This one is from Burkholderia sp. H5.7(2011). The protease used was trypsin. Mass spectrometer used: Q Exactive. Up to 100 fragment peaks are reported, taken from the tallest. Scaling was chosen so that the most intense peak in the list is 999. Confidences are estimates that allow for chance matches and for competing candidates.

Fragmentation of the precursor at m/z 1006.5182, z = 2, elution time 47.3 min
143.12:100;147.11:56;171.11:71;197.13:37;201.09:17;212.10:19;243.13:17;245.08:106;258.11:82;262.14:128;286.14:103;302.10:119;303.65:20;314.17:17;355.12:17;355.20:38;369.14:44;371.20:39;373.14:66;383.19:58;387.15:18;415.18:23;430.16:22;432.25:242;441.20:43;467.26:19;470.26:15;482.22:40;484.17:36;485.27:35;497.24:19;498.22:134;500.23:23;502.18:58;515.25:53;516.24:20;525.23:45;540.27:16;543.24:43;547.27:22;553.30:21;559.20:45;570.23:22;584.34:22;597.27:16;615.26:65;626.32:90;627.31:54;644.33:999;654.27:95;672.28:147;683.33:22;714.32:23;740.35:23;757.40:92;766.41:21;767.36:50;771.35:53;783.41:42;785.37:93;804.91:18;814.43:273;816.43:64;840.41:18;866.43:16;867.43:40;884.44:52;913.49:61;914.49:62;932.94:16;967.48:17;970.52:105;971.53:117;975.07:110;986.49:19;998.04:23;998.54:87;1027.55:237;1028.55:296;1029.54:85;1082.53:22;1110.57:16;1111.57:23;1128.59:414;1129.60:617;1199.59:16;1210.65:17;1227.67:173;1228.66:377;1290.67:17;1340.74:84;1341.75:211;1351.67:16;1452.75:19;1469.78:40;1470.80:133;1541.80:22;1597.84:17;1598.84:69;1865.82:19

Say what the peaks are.
y1+ +K = 147.11, y4+ +GVE = 432.25, y5+ +D = 547.27, y6+ +P = 644.33, y8+ +GL = 814.43, y9+ +V = 913.49, y10+ +G = 970.52, y11+ +G = 1027.55, y12+ +T = 1128.59, y13+ +V = 1227.67, y14+ +L = 1340.74, y15+ +E = 1469.78, y17+ +GA = 1597.84, b2+ +GI = 171.11, b3+ +D = 286.14, b4+ +E = 415.18, b6+ +GA = 543.24, b7+ +E = 672.28, b8+ +L = 785.37, b9+ +V = 884.44, y6-H2O+ = 626.32, y12-H2O+ = 1110.57, y12-NH3+ = 1111.57, y15-NH3+ = 1452.75, b6-H2O+ = 525.23, b7-H2O+ = 654.27, b8-H2O+ = 767.36, b9-H2O+ = 866.43, a2+ = 143.12, a6+ = 515.25, int AE = 201.09, int EL = 243.13, int DE = 245.08, int EGA = 258.11, int DEG = 302.10, int AEL = 314.17, int GAEL = 371.20, int DEGA = 373.14, int GLPD = 383.19, int PDGVE = 498.22, y9+ M+1 = 914.49, y10+ M+1 = 971.53, y11+ M+1 = 1028.55

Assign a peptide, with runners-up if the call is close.
GIDEGAELVTGGVGLPDGVEK
Estimated confidence: 99%

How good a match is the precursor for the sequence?
A theoretical m/z of 1006.5128 puts the error at +5.4 ppm.

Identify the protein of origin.
Aldehyde dehydrogenase (WK53_18470, A0AAW3N141, Burkholderia ubonensis), residues 337 to 357.

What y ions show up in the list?
y1, y4, y5, y6, y8, y9, y10, y11, y12, y13, y14, y15 and y17.